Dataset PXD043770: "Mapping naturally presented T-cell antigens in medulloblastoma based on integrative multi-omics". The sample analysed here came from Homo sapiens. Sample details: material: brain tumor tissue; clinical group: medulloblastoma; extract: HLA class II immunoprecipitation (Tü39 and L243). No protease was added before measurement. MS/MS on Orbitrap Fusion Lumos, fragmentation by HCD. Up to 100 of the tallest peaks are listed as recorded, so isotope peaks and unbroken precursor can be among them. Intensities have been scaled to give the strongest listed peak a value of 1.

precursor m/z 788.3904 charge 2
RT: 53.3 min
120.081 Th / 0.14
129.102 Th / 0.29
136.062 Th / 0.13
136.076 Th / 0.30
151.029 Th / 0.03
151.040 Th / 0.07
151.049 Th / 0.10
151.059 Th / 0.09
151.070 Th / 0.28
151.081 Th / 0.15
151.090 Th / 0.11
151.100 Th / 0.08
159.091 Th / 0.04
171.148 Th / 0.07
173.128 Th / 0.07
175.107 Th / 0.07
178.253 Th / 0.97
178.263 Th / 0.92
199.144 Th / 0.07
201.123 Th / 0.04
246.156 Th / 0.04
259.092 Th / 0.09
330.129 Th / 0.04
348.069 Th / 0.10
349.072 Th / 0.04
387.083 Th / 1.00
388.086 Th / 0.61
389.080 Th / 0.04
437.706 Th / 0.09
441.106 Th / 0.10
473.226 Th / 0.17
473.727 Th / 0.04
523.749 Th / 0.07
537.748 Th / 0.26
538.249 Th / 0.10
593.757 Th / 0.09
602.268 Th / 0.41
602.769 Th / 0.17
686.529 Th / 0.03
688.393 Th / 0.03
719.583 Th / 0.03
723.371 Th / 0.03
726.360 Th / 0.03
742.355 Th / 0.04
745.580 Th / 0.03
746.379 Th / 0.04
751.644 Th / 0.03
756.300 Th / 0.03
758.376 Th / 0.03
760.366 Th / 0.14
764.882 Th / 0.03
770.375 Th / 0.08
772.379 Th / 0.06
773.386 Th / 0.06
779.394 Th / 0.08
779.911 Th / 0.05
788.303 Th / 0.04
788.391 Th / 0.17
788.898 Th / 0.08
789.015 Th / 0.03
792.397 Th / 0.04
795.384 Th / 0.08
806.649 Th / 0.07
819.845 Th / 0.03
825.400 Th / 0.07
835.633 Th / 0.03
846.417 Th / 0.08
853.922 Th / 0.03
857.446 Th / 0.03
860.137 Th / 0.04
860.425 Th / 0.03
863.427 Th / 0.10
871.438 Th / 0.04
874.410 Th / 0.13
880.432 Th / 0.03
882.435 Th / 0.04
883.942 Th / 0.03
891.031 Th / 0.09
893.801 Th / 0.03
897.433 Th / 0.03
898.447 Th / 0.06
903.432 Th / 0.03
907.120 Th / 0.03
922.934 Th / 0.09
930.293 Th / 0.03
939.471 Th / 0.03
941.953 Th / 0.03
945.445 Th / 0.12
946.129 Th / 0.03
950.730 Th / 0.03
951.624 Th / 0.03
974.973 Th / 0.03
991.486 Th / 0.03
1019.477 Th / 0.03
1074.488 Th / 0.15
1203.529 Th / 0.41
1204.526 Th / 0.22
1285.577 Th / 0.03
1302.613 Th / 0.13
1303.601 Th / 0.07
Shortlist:
- NGEKMSINAEEVVVG (99%)
Formula: C65H110N18O25S
Precursor error: +3.3 ppm
Explained intensity: 27%
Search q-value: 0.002
Source protein: Sodium/potassium-transporting ATPase subunit alpha-1 (ATP1A1, P05023)
Position in protein: 174-188
Observed mass: 1574.766 Da
Order taken from the database: N1-I7, V14-G15
Ions assigned: 175.11 -> y2 | 330.13 -> int(AEE) | 437.71 -> b8++ | 473.23 -> b9++ | 473.73 -> b9++ iso1 | 537.75 -> b10++ | 538.25 -> b10++ iso1 | 593.76 -> b11-NH3++ | 602.27 -> b11++ | 602.77 -> b11++ iso1 | 742.36 -> b7-H2O | 760.37 -> b7 | 788.39 -> precursor++ | 788.90 -> precursor++ iso1 | 846.42 -> a8 | 874.41 -> b8 | 945.45 -> b9 | 1074.49 -> b10 | 1203.53 -> b11 | 1204.53 -> b11 iso1 | 1285.58 -> b12-NH3